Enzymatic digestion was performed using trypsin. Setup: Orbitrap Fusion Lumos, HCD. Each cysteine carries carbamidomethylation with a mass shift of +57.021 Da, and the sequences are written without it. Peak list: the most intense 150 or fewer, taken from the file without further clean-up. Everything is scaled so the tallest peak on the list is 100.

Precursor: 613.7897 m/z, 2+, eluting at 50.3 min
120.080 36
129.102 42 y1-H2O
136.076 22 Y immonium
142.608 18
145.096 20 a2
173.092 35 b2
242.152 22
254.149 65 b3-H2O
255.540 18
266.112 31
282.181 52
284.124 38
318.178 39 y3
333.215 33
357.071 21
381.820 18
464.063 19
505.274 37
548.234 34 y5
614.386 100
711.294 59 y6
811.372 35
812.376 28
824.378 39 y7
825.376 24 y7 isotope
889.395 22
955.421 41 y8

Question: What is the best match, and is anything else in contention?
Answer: ATVMLYDDGNK
Estimated confidence: near certain, 99%